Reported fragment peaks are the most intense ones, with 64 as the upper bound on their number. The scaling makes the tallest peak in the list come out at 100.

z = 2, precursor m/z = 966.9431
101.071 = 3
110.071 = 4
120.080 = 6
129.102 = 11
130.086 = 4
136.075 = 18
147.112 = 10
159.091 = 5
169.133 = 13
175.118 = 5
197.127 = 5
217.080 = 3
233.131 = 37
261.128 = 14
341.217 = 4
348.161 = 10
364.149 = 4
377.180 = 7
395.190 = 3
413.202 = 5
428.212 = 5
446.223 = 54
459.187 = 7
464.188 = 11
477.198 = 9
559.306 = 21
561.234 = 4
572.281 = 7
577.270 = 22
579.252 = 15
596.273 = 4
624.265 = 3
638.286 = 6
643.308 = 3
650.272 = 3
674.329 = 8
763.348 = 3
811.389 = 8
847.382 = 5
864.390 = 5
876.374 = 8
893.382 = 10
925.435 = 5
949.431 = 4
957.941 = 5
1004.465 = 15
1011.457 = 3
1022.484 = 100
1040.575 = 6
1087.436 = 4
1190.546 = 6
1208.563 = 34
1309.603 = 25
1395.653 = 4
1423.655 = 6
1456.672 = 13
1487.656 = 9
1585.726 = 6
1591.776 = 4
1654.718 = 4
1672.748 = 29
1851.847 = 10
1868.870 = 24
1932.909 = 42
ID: M[+15.9949]ISEFTWPNHDLPSDK
Certainty: 99%
Matched intensity: 71% | Backbone bonds with an ion: 12 of 15 | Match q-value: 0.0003 | Protein: Unconventional myosin-Id (MYO1D, O94832) | Residues: 641-656 | Neutral mass: 1931.872 Da | Stretches of unproven order: M1-I2, P13-D15
Ion assignments:
  110.071 imm H
  120.080 imm F
  129.102 y1-H2O
  130.086 y1-NH3
  147.112 y1
  159.091 imm W
  197.127 b2-CH4SO
  217.080 internal SE
  233.131 a2
  261.128 b2
  348.161 b3
  364.149 internal SEF
  413.202 b4-CH4SO
  428.212 y4-H2O
  446.223 y4
  459.187 b4-H2O
  464.188 internal PNHD
  477.198 b4
  559.306 y5
  577.270 internal PNHDL
  596.273 y10-NH3++
  624.265 b5
  674.329 y6
  811.389 y7
  893.382 b7-H2O
  925.435 y8
  957.941 p-H2O++
  1004.465 y9-H2O
  1022.484 y9
  1190.546 y10-H2O
  1208.563 y10
  1309.603 y11
  1423.655 b12-CH4SO
  1456.672 y12
  1487.656 b12
  1585.726 y13
  1654.718 b14-NH3
  1672.748 y14

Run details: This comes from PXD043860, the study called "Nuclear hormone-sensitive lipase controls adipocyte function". Organism: Homo sapiens. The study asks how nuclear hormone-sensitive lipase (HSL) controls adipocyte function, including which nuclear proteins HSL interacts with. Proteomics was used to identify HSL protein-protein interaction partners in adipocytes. Digested with trypsin. Measurements were performed with Q Exactive as the instrument. Fragment peaks have been charge-reduced to 1+ wherever their charge could be determined.